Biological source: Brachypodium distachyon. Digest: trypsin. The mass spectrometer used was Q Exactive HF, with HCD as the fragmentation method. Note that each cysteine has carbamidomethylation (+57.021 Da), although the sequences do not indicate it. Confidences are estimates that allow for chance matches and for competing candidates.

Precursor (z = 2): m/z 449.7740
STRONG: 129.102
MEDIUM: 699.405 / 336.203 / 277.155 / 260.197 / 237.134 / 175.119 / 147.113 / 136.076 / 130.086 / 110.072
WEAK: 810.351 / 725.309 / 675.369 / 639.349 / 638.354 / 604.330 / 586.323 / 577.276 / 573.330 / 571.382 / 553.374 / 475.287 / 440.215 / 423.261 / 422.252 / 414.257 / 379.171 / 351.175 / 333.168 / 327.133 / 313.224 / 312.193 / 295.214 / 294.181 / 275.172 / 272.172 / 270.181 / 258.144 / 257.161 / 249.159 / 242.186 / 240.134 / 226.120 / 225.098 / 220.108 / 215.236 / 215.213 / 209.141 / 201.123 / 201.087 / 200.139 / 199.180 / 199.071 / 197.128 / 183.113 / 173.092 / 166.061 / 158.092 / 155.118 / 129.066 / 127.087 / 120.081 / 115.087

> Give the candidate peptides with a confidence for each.
AKLYYLK [0.99]

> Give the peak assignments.
y1-H2O 129.102; y1-NH3 130.086; Imm-Y 136.076; y1 147.113; b2-NH3 183.113; b2 200.139; y2-H2O 242.186; y2 260.197; b3-H2O 295.214; b3 313.224; y6++ 414.257; y3 423.261; internal LYY 440.215; y4 586.323; b5 639.349; y5 699.405

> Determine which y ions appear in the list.
y1, y2, y3, y4, y5 and y6.

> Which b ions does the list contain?
b2, b3 and b5.

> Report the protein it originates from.
Uncharacterized protein (LOC100842552, I1IC53), residues 204 to 210.

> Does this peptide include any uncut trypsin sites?
Yes, 1; the enzyme did not cut after K2.